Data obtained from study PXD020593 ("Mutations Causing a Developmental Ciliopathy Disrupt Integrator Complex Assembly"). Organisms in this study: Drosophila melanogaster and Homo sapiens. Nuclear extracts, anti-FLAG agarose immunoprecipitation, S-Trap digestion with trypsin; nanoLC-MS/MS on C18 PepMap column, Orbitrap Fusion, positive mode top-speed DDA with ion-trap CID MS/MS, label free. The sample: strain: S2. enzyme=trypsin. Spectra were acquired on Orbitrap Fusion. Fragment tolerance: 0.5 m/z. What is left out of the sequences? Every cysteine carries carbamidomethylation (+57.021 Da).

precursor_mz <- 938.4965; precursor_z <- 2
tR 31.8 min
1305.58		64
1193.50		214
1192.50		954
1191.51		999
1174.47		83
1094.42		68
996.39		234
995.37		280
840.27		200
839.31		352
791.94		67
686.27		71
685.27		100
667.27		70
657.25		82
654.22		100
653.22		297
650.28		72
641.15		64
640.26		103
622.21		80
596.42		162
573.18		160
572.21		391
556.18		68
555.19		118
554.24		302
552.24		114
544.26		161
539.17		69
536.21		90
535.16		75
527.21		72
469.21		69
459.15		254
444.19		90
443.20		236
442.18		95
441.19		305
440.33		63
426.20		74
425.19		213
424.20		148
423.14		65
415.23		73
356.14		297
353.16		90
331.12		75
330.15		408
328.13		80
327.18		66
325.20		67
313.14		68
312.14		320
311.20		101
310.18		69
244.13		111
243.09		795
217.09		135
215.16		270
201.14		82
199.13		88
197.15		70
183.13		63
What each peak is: y10 at 1191.51 | b2 at 243.09 | b5 at 572.21 | y6 at 839.31 | b5-H2O at 554.24 | b3 at 356.14 | y5 at 653.22 | y8 at 995.37 | a2 at 215.16 | b4 at 443.20 | b4-H2O at 425.19 | y6 isotope at 840.27 | y10(2+) at 596.42 | a5 at 544.26 | b5 isotope at 573.18 | y3 at 424.20 | b5-H2O isotope at 555.19 | y4 at 552.24 | y5 isotope at 654.22 | b6 at 685.27 | b4 isotope at 444.19 | y10-NH3 at 1174.47 | a6 at 657.25 | a3 at 328.13 | y4-NH3 at 535.16 | a4 at 415.23 | b6-H2O at 667.27 | y2 at 310.18 | y9 at 1094.42
Plausible peptides:
* LEISELPVGVWTQNYK (prob. 0.99)
Elemental formula: C87H134N20O26
Explained intensity: 57%
Cleavages seen: 12 of 15
Protein: DNA topoisomerase 2 (Top2, P15348)
Species: Drosophila melanogaster
Measured neutral mass: 1874.978 Da